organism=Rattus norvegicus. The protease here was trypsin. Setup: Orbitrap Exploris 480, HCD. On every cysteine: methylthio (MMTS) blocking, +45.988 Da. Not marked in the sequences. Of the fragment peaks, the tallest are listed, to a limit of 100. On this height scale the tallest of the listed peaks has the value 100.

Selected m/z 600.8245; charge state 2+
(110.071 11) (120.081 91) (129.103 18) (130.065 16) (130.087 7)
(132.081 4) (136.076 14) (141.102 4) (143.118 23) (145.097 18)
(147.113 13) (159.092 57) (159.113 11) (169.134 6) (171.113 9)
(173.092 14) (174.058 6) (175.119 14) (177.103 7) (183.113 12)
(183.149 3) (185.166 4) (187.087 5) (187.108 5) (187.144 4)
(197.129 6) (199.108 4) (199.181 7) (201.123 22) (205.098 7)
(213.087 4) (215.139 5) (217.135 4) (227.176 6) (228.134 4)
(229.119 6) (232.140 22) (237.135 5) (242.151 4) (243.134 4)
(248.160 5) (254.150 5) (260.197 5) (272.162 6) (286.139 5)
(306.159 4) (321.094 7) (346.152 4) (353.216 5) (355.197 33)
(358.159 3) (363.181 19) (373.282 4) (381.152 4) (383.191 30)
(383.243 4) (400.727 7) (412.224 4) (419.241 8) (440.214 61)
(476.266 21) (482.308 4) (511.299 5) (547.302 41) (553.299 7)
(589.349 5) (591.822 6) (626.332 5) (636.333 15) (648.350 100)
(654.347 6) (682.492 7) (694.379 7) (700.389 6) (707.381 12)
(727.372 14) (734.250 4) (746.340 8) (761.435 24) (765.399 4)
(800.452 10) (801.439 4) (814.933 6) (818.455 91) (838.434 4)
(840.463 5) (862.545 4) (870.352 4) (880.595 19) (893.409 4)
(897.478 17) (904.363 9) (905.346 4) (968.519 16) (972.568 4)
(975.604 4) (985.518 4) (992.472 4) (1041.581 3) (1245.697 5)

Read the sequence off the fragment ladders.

The precursor m/z of 600.8245 at charge 2+ translates to a neutral mass of 1199.634 Da.

In the y series, reading runs from the C-terminus and begins at water plus a proton (19.018):
y1 175.119: +156.101 = R
y2 232.140: +57.021 = G
y3 363.181: +131.041 = M
y4 476.266: +113.085 = L/I
y5 547.302: +71.036 = A
y6 648.350: +101.048 = T
y7 761.435: +113.085 = L/I
y8 818.455: +57.020 = G
The whole peptide (MH+) lies 382.19 above the last y ion, matching an unread stretch

Start at 1.007 (a proton) and follow the b series from the N-terminus:
b2 213.087: +212.080 = a gap that could be D + P
b4 383.191: +170.104 = a gap that could be A + V, or G + L/I
b5 440.214: +57.023 = G
b6 553.299: +113.085 = L/I
b7 654.347: +101.048 = T

What the steps support is <212.080><170.104>GLTALMGR; they leave the rest open. Mass does not tell L from I, so L stands for either.

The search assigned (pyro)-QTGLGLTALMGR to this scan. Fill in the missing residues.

The gap of 212.080 is (pyro)-QT, calculated 212.080.
The gap of 170.104 is GL, calculated 170.106.
Its calculated mass is 1199.633 Da, and the precursor gives 1199.634.

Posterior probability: 99%
What each peak is: [(143.118, "internal GL-CO"), (145.097, "internal TA-CO"), (171.113, "internal GL"), (173.092, "internal TA"), (175.119, "y1"), (187.144, "internal LT-CO"), (197.129, "internal LT-H2O"), (213.087, "b2"), (215.139, "internal LT"), (228.134, "internal GLG"), (232.140, "y2"), (254.150, "internal TGL-H2O"), (272.162, "internal TGL"), (346.152, "y3-NH3"), (355.197, "a4"), (363.181, "y3"), (383.191, "b4"), (400.727, "y8-H2O(2+)"), (440.214, "b5"), (476.266, "y4"), (547.302, "y5"), (553.299, "b6"), (591.822, "p-H2O(2+)"), (636.333, "b7-H2O"), (648.350, "y6"), (654.347, "b7"), (761.435, "y7"), (800.452, "y8-H2O"), (818.455, "y8")]